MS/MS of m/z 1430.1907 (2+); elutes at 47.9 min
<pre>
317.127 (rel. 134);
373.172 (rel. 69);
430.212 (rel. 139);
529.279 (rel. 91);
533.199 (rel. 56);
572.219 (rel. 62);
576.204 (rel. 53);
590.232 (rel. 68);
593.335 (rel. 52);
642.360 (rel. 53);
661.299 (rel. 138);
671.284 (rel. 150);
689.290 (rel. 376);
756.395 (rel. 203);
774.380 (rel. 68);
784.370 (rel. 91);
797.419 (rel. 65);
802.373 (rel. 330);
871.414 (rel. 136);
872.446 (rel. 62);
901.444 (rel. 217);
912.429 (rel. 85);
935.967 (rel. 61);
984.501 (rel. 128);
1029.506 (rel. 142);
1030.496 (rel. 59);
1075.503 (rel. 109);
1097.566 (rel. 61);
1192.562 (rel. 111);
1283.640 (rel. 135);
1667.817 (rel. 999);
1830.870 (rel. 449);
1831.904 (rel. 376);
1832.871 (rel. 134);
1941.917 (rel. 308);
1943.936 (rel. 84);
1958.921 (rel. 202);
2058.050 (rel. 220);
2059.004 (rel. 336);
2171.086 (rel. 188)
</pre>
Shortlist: no reliable match
Observed mass: 2858.367 Da

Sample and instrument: Organism: Nicotiana benthamiana. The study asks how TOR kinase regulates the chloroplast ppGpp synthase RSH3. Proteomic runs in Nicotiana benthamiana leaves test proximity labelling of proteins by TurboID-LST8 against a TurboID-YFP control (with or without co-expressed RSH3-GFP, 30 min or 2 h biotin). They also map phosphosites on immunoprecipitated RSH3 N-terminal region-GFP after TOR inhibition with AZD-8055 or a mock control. Experimental condition: material: leaf; treatment: biotin labelling; time: 30 min; extract: streptavidin enrichment of biotinylated proteins. Protease: trypsin. Data were collected with HCD fragmentation on Q Exactive.